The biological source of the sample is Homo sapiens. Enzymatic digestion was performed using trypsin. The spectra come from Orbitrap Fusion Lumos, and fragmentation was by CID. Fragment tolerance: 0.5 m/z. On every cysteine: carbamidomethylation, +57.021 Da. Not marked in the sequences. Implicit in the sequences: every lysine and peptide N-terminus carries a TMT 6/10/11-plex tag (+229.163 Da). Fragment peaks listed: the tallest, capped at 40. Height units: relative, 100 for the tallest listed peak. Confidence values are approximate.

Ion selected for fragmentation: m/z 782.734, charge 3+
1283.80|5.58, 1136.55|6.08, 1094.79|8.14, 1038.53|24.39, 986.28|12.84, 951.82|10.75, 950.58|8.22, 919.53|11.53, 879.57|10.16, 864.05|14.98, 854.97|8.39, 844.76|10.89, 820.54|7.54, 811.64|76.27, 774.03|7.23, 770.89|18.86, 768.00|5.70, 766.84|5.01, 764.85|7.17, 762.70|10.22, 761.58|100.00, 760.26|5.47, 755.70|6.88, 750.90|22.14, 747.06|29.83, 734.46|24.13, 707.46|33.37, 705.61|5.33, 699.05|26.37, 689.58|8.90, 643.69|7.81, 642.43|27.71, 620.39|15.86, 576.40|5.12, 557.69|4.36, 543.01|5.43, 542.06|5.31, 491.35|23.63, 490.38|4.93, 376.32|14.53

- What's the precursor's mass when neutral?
  2345.180 Da; that is (m/z − 1.00728) times 3.

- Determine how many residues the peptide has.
  Its length is 18 residues.

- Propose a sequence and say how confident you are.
  SVDFSADGQFLATASEDK
Conf.: 99%

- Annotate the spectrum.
  376.32 -> y1 +K | 491.35 -> y2 +D | 620.39 -> y3 +E | 707.46 -> y4 +S | 879.57 -> y6 +TA | 950.58 -> y7 +A | 1136.55 -> b9 | 1283.80 -> b10 +F | 642.43 -> b10++ | 699.05 -> b11++ +L | 734.46 -> b12++ +A | 820.54 -> b14++ +TA | 864.05 -> b15++ +S | 986.28 -> b17++ +ED | 747.06 -> y12-H2O++ | 811.64 -> b14-H2O++ | 854.97 -> b15-H2O++ | 919.53 -> b16-H2O++ | 689.58 -> y11-H2O++ or y4-H2O

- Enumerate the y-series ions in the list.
  y1, y2, y3, y4, y6 and y7.

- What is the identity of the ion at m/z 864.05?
  The peak at m/z 864.05 is b15++: the first 15 residues (SVDFSADGQFLATAS), charge 2+.

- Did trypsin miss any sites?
  No, none.